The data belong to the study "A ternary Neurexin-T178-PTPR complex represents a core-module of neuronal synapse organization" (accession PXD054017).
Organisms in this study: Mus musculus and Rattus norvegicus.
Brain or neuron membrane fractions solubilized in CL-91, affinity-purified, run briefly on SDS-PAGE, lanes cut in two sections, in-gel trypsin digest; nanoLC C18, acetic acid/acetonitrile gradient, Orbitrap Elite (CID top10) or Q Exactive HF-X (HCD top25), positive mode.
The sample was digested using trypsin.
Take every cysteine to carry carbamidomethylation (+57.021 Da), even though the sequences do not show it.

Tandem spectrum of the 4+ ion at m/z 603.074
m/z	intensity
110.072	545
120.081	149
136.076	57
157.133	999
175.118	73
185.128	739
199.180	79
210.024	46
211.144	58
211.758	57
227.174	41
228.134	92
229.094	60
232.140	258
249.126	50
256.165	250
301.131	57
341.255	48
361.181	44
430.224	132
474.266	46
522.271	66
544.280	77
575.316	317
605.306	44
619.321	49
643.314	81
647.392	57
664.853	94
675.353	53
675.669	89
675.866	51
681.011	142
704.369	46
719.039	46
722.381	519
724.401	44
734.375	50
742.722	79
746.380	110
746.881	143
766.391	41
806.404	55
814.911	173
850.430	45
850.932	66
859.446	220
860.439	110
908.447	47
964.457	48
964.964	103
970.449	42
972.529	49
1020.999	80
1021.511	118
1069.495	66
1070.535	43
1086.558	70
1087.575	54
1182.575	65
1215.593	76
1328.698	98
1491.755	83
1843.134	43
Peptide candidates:
1. LAAILNNAHYLENLHFTIEGR	high
Modifications: none
Chemical formula: C109H169N31O31
Intensity explained: 80%
Cleavages seen: 19 of 20
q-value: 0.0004
Precursor neutral mass: 2408.267 Da
Order not fixed by the main ion series: L1-A2
Annotation:
175.118  y1
232.140  y2
361.181  y3
474.266  y4
575.316  y5
722.381  y6
859.446  y7
430.224  y7(2+)
972.529  y8
1086.558  y9
1215.593  y10
1328.698  y11
664.853  y11(2+)
1491.755  y12
746.380  y12(2+)
814.911  y13(2+)
850.430  y14(2+)
605.306  y15(3+)
964.457  y16(2+)
643.314  y16(3+)
1020.999  y17(2+)
681.011  y17(3+)
185.128  b2
256.165  b3
704.369  y6-18
806.404  y13-17(2+)
157.133  a2
199.180  IL-28 internal
227.174  IL internal
228.134  LN internal
229.094  NN internal
301.131  HY internal
110.072  imm(H)
120.081  imm(F)
136.076  imm(Y)
746.881  y12(2+) 13C
850.932  y14(2+) 13C
964.964  y16(2+) 13C